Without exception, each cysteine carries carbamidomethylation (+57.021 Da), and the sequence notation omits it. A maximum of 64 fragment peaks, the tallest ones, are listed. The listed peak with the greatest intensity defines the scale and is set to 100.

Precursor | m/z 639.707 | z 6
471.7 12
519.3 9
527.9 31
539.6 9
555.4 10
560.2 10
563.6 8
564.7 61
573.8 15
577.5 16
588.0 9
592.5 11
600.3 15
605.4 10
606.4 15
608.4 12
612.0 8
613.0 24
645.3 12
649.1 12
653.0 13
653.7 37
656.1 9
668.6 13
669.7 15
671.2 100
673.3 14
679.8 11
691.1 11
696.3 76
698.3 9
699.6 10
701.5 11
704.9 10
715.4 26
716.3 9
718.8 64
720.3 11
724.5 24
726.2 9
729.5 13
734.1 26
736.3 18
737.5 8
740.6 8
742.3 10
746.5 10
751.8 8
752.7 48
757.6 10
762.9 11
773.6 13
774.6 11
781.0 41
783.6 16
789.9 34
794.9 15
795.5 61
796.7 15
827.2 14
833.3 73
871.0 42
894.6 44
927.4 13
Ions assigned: 894.6 is y24^3, 527.9 is b9^2, 715.4 is b6, 613.0 is b11^2, 577.5 is b10^2, 600.3 is b5, 773.6 is y7, 645.3 is y6, 716.3 is b6 iso1
Candidate: DKKVEDPEIVALLETPIKVTKNKKKSKKPSKANE (prob. 90%)
Mods: none | Molecular formula: C170H298N46O53 | Bond coverage: 7 of 33 | Source protein: Curved DNA-binding protein (cdb4, Q09184) | Protein positions: 348-381

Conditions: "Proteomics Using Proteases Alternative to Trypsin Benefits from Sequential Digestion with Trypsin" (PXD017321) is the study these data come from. The material is from Schizosaccharomyces pombe OY26. Cells lysed in RIPA with protease inhibitors, short in-gel run on 4-12% Bis-Tris gel, reduction/alkylation, in-gel digestion (AspN or GluC, 16 h), C18 StageTip desalting; nanoLC C18 110 min gradient, Orbitrap Elite, top-20 CID in ion trap. Recorded for this sample: strain: oy26; material: whole cell lysate; extract: in-gel digest with AspN. For digestion, Asp-N was used. Spectra were recorded on LTQ Orbitrap Elite using CID fragmentation. Fragment m/z values are accurate only to about 0.5.